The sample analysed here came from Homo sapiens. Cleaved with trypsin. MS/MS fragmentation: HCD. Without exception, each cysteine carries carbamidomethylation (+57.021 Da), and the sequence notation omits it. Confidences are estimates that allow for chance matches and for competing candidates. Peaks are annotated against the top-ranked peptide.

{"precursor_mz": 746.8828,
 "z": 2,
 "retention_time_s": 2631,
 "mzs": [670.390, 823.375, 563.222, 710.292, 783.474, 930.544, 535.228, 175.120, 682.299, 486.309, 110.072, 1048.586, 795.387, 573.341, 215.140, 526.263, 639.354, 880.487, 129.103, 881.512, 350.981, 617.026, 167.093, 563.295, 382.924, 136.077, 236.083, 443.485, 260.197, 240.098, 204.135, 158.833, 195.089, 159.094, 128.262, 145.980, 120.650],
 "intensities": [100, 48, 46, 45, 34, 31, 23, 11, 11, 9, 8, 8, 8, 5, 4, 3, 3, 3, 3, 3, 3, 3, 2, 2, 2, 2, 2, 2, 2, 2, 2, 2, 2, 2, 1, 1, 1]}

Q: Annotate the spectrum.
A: 175.120: y1 +R, 486.309: y4 +PTL, 573.341: y5 +S, 670.390: y6 +P, 783.474: y7 +L, 930.544: y8 +F, 240.098: b2 +[-17.0265]-QQ, 563.222: b5 +EGH, 710.292: b6 +F, 823.375: b7 +L, 535.228: a5, 682.299: a6, 167.093: int GH-CO, 195.089: int GH, 215.140: int TL, 110.072: H immonium

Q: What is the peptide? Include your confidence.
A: [-17.0265]-QQEGHFLPSPTLR
Conf.: very high
Other candidates: none

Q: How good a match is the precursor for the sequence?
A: The theoretical value, m/z 746.8808, yields a relative error of +2.7 ppm.

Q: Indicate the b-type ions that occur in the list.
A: b2, b5, b6 and b7.

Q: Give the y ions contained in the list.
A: y1, y4, y5, y6, y7 and y8.

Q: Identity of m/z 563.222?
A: The peak at m/z 563.222 is b5: the first 5 residues (QQEGH), charge 1+.